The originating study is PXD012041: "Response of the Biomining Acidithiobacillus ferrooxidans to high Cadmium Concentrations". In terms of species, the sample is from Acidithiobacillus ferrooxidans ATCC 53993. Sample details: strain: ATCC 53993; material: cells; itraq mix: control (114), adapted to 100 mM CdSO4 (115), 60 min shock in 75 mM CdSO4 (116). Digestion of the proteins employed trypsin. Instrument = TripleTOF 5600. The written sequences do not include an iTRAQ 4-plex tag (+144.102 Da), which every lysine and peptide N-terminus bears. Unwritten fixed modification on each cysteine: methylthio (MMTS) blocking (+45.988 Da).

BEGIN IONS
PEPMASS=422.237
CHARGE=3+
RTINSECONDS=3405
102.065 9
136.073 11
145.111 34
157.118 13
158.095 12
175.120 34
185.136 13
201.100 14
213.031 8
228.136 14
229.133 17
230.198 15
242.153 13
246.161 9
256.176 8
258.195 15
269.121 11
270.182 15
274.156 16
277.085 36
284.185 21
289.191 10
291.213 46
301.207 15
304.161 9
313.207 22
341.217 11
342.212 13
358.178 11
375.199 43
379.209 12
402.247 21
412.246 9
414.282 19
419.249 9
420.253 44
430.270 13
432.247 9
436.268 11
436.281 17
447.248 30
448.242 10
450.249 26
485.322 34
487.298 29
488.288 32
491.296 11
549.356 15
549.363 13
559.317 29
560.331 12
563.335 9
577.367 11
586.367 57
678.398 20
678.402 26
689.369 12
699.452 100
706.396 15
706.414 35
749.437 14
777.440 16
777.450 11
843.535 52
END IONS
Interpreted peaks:
136.073,immonium Y
145.111,intact tag
158.095,y1-NH3
175.120,y1
301.207,b1
304.161,y2
358.178,y3-NH3
375.199,y3
436.281,a2
447.248,b2-NH3
488.288,y4
549.363,a3
559.317,y5
560.331,b3-NH3
577.367,b3
678.402,a4
689.369,b4-NH3
706.396,b4
777.440,b5
Peptide candidates:
1) RYLEAIAER 99%
Formula: C53[13C]3H93N16[15N]O16
Matched intensity: 29%
Bonds covered: 7 of 8
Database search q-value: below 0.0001
Organism: Acidithiobacillus ferrooxidans
Residues the ladder does not order: Y2-L3